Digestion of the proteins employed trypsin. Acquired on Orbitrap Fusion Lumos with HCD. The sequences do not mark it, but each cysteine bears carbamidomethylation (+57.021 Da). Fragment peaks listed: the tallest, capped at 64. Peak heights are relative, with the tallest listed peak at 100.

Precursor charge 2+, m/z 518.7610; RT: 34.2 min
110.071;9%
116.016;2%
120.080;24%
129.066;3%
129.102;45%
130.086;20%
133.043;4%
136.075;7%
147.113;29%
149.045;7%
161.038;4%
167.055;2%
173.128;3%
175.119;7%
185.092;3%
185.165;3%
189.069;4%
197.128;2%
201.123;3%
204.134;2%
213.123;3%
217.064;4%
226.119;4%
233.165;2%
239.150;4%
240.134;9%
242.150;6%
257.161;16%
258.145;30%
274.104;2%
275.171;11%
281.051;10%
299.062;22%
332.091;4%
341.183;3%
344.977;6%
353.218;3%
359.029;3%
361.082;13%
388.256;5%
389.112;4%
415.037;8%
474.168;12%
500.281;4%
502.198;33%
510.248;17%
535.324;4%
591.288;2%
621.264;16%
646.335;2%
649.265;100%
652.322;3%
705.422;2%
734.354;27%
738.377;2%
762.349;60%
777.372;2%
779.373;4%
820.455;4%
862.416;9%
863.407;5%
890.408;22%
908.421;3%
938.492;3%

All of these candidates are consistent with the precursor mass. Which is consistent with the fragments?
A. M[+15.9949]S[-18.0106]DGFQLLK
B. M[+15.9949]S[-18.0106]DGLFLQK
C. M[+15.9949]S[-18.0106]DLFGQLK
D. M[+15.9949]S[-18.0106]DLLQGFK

B, namely M[+15.9949]S[-18.0106]DGLFLQK.

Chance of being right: 90%
Ion assignments: 120.080 is immonium F | 129.102 is y1-H2O | 130.086 is y1-NH3 | 147.113 is y1 | 189.069 is a2 | 217.064 is b2 | 242.150 is int(LQ) | 257.161 is y2-H2O | 258.145 is y2-NH3 | 275.171 is y2 | 332.091 is b3 | 353.218 is y6(2+) | 388.256 is y3 | 389.112 is b4 | 502.198 is b5 | 510.248 is precursor-NH3(2+) | 535.324 is y4 | 649.265 is b6 | 734.354 is a7 | 762.349 is b7 | 820.455 is y7 | 862.416 is a8 | 890.408 is b8